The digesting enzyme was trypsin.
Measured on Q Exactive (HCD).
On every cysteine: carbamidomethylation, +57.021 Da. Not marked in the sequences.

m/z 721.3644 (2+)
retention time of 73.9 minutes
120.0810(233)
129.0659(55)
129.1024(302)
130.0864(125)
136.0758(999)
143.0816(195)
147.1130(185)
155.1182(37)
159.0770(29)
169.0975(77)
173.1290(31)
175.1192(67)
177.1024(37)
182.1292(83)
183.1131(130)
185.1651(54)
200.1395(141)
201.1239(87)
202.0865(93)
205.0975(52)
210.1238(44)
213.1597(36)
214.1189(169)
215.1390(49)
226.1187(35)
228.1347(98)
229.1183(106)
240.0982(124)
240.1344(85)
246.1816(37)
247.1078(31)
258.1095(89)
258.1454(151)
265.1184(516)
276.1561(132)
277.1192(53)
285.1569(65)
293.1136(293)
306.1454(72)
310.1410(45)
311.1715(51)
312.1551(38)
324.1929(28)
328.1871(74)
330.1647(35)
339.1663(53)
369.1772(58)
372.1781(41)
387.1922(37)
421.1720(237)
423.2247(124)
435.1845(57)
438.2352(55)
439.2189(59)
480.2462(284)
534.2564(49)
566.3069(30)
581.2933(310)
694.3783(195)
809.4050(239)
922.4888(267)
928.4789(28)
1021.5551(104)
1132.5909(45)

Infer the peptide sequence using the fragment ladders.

Precursor m/z 721.3644 at 2+ works out to 1440.714 Da neutral mass.

y ions read from the C-terminal end; the starting point is water plus a proton (19.018):
y1 147.1130: +128.0952 = K
y2 276.1561: +129.0431 = E
y3 423.2247: +147.0686 = F
y4 480.2462: +57.0215 = G
y5 581.2933: +101.0471 = T
y6 694.3783: +113.0850 = L/I
y7 809.4050: +115.0267 = D
y8 922.4888: +113.0838 = L/I
y9 1021.5551: +99.0663 = V
From the end of the y ladder to the whole peptide (MH+): 420.17 = an unread stretch

b series, read from the N-terminus, starting from a proton (1.007):
b2 293.1136: +292.1063 = a gap that fits E + Y (order open)
b3 421.1720: +128.0584 = Q

What the steps support is <gap 292.1063>QVLDLTGFEK; they leave the rest open. Each L may be isoleucine.

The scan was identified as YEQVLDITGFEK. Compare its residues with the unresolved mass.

292.1063 Da is YE, whose residues add up to 292.106.
The whole peptide comes to 1440.714 Da, against 1440.714 measured.

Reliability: 0.99
Fragment matches:
| m/z | ion |
|---|---|
| 120.08 | immonium F |
| 129.10 | y1-H2O+ |
| 130.09 | y1-NH3+ |
| 136.08 | immonium Y |
| 147.11 | y1+ |
| 159.08 | internal TG |
| 177.10 | internal GF-CO |
| 185.17 | internal VL-CO |
| 200.14 | internal QV-CO |
| 201.12 | internal LD-CO |
| 205.10 | internal GF |
| 213.16 | internal VL |
| 215.14 | internal IT |
| 228.13 | internal QV |
| 229.12 | internal LD |
| 240.10 | internal EQ-H2O |
| 258.11 | internal EQ |
| 258.15 | y2-H2O+ |
| 265.12 | a2+ |
| 276.16 | y2+ |
| 277.12 | internal FE |
| 293.11 | b2+ |
| 306.15 | internal TGF |
| 312.16 | internal DIT-H2O |
| 328.19 | internal VLD |
| 330.16 | internal DIT |
| 421.17 | b3+ |
| 423.22 | y3+ |
| 435.18 | internal TGFE |
| 480.25 | y4+ |
| 566.31 | y10-H2O++ |
| 581.29 | y5+ |
| 694.38 | y6+ |
| 809.41 | y7+ |
| 922.49 | y8+ |
| 1021.56 | y9+ |
| 1132.59 | y10-NH3+ |